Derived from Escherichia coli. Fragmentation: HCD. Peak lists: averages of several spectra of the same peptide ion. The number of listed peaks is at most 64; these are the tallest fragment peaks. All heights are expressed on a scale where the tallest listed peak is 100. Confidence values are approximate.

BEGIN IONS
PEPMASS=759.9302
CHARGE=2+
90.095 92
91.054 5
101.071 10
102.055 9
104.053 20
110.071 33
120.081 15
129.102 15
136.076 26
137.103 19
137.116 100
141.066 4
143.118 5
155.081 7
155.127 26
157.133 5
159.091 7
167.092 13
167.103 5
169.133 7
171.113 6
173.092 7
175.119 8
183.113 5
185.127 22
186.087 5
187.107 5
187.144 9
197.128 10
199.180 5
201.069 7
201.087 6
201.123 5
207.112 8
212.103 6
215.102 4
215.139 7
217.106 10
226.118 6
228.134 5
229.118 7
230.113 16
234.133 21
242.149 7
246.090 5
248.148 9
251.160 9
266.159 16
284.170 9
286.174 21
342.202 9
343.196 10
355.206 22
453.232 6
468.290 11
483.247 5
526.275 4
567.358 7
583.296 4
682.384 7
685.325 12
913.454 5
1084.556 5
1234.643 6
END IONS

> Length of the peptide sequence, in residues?
13 residues in total.

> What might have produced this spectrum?
MNK(+8)TQLIDVIAEK(+8)
Probability correct: 0.99

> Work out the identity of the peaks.
  101.071 imm(Q)
  102.055 imm(E)
  104.053 imm(M)
  137.116 y(1)-18
  155.127 y(1)
  246.090 b(2)
  266.159 y(2)-18
  284.170 y(2)
  355.206 y(3)
  468.290 y(4)
  483.247 b(4)
  567.358 y(5)
  682.384 y(6)

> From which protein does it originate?
DNA-binding protein HU-alpha (hupA, P0ACF0), residues 1 to 13.

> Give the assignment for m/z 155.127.
The peak at m/z 155.127 comes from y(1), that is, the last residue (K), charge 1+.

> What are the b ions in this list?
b2 and b4.

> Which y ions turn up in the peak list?
y1, y2, y3, y4, y5 and y6.